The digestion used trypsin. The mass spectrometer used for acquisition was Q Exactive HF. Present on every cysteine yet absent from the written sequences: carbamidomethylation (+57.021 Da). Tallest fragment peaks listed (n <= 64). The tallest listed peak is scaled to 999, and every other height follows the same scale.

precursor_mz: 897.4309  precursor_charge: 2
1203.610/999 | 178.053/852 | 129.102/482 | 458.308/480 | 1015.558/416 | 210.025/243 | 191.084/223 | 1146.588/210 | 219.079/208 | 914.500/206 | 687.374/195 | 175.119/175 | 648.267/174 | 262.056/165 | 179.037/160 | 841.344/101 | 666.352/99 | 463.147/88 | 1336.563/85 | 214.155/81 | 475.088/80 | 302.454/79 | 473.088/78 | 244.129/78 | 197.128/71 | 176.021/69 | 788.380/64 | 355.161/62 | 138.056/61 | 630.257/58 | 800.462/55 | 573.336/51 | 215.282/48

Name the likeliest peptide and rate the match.
SMEDKGMTNINDGLLR (99%)

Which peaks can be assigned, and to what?
y1 175.119
a2 191.084
b2 219.079
int(DK) 244.129
y4 458.308
b4 463.147
y5 573.336
b6-H2O 630.257
b6 648.267
y12(2+) 666.352
y6 687.374
y14(2+) 788.380
y7 800.462
y8 914.500
y9 1015.558
y10 1146.588
y11 1203.610
b12 1336.563

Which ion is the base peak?
m/z 1203.610 is y11: the last 11 residues (GMTNINDGLLR), charge 1+.

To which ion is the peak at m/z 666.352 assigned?
m/z 666.352: y12(2+), the last 12 residues (KGMTNINDGLLR), charge 2+.